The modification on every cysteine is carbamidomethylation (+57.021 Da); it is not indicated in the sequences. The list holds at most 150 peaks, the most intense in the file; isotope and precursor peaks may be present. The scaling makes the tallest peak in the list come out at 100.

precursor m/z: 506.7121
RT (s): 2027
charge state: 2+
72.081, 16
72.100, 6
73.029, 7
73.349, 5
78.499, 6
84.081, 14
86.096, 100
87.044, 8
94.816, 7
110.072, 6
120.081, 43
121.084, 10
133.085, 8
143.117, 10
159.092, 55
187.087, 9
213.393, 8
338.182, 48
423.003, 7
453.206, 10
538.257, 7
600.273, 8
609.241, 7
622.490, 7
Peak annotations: imm F at 120.081, imm F M+1 at 121.084, imm W at 159.092, y2 at 338.182, y3 at 453.206, y4 at 600.273
Leading candidate: [Gln->pyro-Glu]-QDWFDYR
Confidence: confident
Close rivals: nothing close
Mods: cyclisation to pyroglutamate on the N-terminus
Formula: C48H57N11O14
Matched intensity: 43%
Cleavages seen: 3 of 6
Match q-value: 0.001
Neutral mass: 1011.410 Da
Stretches of unproven order: Q1-W3, Y6-R7

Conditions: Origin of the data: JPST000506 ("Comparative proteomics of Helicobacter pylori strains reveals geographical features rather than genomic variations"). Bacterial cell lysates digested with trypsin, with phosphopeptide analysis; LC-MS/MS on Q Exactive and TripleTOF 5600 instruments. Sample conditions: organism: Helicobacter pylori. Enzymatic digestion was performed using trypsin.